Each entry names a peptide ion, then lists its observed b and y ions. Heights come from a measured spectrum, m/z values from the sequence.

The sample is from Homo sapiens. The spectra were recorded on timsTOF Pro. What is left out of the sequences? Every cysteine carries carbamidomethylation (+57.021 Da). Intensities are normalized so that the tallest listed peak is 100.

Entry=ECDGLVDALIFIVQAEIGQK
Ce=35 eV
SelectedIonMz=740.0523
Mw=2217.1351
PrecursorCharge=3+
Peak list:
332.193 = 46 [y3]
436.745 = 86 [y8²⁺]
445.277 = 24 [y4]
462.129 = 18 [b4]
574.320 = 37 [y5]
575.213 = 60 [b5]
645.357 = 87 [y6]
674.281 = 48 [b6]
773.415 = 100 [y7]
789.308 = 19 [b7]
860.345 = 59 [b8]
872.484 = 9 [y8]
973.430 = 21 [b9]
985.568 = 70 [y9]
1086.514 = 77 [b10]
1132.636 = 83 [y10]
1233.582 = 38 [b11]
1245.720 = 10 [y11]
END

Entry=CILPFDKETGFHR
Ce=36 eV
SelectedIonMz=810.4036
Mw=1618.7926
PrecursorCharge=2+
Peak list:
274.122 = 32 [b2]
312.178 = 25 [y2]
387.206 = 46 [b3]
516.268 = 100 [y4]
617.315 = 43 [y5]
746.354 = 64 [b6]
746.358 = 11 [y6]
874.449 = 53 [b7]
874.453 = 9 [y7]
1003.492 = 13 [b8]
1136.548 = 26 [y9]
1233.601 = 55 [y10]
1308.629 = 22 [b11]
1346.685 = 24 [y11]
END

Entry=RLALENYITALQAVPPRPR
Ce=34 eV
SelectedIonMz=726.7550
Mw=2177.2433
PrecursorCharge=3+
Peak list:
525.326 = 68 [y4]
537.801 = 84 [b9²⁺]
583.356 = 27 [b5]
622.378 = 75 [y5]
778.943 = 100 [b14²⁺]
973.547 = 53 [b8]
1386.774 = 12 [b12]
END

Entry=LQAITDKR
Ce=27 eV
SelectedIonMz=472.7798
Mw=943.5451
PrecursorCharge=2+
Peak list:
242.150 = 15 [b2]
303.214 = 73 [y2]
313.187 = 28 [b3]
418.241 = 31 [y3]
519.289 = 78 [y4]
632.373 = 38 [y5]
642.346 = 10 [b6]
703.410 = 100 [y6]
831.468 = 15 [y7]
END

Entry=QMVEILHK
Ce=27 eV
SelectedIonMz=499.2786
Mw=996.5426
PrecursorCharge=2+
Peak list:
260.106 = 33 [b2]
284.172 = 46 [y2]
397.256 = 49 [y3]
488.217 = 27 [b4]
510.340 = 57 [y4]
639.382 = 100 [y5]
738.451 = 65 [y6]
869.491 = 30 [y7]
END

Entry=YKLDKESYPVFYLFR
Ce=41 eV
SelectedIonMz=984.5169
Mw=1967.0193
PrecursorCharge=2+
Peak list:
405.250 = 68 [b3]
435.271 = 98 [y3]
520.277 = 83 [b4]
598.335 = 60 [y4]
648.372 = 100 [b5]
777.414 = 52 [b6]
864.446 = 17 [b7]
941.524 = 51 [y7]
1027.510 = 14 [b8]
1104.588 = 19 [y8]
1191.620 = 43 [y9]
1320.662 = 84 [y10]
1563.784 = 38 [y12]
END

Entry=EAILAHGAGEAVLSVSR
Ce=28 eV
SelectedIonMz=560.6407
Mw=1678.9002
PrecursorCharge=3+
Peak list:
475.241 = 44 [b10²⁺]
494.775 = 90 [y10²⁺]
560.293 = 62 [b12²⁺]
561.336 = 59 [y5]
635.351 = 100 [b6]
660.404 = 58 [y6]
692.373 = 51 [b7]
731.441 = 52 [y7]
860.484 = 49 [y8]
END

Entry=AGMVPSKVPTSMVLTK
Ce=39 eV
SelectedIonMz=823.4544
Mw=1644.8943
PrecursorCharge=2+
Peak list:
260.106 = 41 [b3]
359.175 = 75 [b4]
361.245 = 100 [y3]
456.228 = 69 [b5]
460.313 = 44 [y4]
671.354 = 45 [b7]
770.423 = 41 [b8]
867.476 = 35 [b9]
876.486 = 20 [y8]
975.554 = 35 [y9]
1055.555 = 24 [b11]
1186.596 = 22 [b12]
1190.681 = 20 [y11]
1285.664 = 22 [b13]
1287.734 = 27 [y12]
1499.796 = 60 [b15]
END

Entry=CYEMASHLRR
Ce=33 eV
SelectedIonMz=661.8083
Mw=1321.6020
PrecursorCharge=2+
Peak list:
324.101 = 94 [b2]
453.144 = 100 [b3]
581.363 = 85 [y4]
584.184 = 83 [b4]
668.395 = 44 [y5]
739.432 = 71 [y6]
999.515 = 58 [y8]
1148.498 = 44 [b9]
END

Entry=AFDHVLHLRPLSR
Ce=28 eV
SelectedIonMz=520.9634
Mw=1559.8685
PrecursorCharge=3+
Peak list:
342.179 = 38 [b6²⁺]
371.240 = 47 [y6²⁺]
439.770 = 100 [y7²⁺]
471.199 = 27 [b4]
472.288 = 89 [y4]
496.312 = 72 [y8²⁺]
545.846 = 63 [y9²⁺]
570.267 = 19 [b5]
614.375 = 56 [y10²⁺]
628.389 = 25 [y5]
671.889 = 95 [y11²⁺]
END

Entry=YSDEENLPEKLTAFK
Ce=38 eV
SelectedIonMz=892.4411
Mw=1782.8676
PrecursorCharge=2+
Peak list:
294.181 = 45 [y2]
466.266 = 86 [y4]
495.172 = 48 [b4]
579.350 = 55 [y5]
624.215 = 38 [b5]
707.445 = 75 [y6]
738.258 = 29 [b6]
836.488 = 71 [y7]
851.342 = 57 [b7]
933.540 = 100 [y8]
1046.625 = 58 [y9]
1160.667 = 35 [y10]
1289.710 = 14 [y11]
1490.701 = 60 [b13]
END

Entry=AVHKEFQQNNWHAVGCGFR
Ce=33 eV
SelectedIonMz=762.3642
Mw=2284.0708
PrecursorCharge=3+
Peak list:
436.267 = 55 [b4]
541.773 = 100 [b9²⁺]
565.309 = 82 [b5]
596.261 = 43 [y5]
602.277 = 66 [y10²⁺]
695.329 = 74 [y6]
712.378 = 31 [b6]
760.363 = 57 [b12²⁺]
766.366 = 42 [y7]
795.882 = 99 [b13²⁺]
845.416 = 13 [b14²⁺]
860.892 = 39 [y14²⁺]
903.425 = 44 [y8]
925.413 = 95 [y15²⁺]
989.460 = 64 [y16²⁺]
1057.990 = 81 [y17²⁺]
END

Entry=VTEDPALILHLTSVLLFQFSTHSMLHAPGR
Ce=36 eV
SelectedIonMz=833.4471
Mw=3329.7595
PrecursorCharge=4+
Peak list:
858.501 = 18 [b16²⁺]
971.012 = 62 [y17²⁺]
1014.528 = 85 [y18²⁺]
1065.052 = 100 [y19²⁺]
1106.552 = 34 [y10]
1190.123 = 81 [y21²⁺]
1246.665 = 96 [y22²⁺]
1303.726 = 34 [b12]
END